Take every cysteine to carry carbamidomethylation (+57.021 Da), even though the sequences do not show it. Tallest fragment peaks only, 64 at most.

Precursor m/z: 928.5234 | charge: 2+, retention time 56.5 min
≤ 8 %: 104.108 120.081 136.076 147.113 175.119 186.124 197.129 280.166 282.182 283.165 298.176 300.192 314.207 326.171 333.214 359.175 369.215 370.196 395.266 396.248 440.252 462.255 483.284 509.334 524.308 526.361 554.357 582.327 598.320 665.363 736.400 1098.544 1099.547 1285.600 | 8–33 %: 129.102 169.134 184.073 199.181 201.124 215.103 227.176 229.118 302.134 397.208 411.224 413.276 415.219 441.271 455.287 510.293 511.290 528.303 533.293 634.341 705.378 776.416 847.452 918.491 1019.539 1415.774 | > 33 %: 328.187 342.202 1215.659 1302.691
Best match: VDLLLSPVTAAAATAESVK - 99%
PTMs: none
Elemental formula: C82H142N20O28
Monoisotopic mass: 1855.0302 Da
Error: +1.1 ppm
Bonds covered: 15 of 18
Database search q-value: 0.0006
Observed mass: 1855.032 Da
Ions assigned:
129.102,y1-H2O
147.113,y1
169.134,internal PV-CO
197.129,internal PV
199.181,internal LL-CO
201.124,internal LS
215.103,b2
227.176,internal LL
229.118,internal DL
280.166,internal LSP-H2O
298.176,internal LSP
300.192,a3
302.134,internal TAE
314.207,internal LLS
328.187,b3
333.214,y3
342.202,internal DLL
369.215,internal PVTA
413.276,a4
440.252,internal PVTAA
441.271,b4
455.287,internal DLLL
462.255,y4
511.290,internal PVTAAA
526.361,a5
533.293,y5
554.357,b5
634.341,y6
705.378,y7
776.416,y8
847.452,y9
918.491,y10
1019.539,y11
1215.659,y13
1302.691,y14
1415.774,y15

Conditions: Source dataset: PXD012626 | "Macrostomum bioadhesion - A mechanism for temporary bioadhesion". The sample originates from Macrostomum lignano. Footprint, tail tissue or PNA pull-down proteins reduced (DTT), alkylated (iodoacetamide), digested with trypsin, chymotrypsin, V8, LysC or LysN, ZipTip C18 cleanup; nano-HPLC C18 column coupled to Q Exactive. Sample details: strain: DV1. Digest: trypsin. Which instrument and fragmentation? Q Exactive and HCD.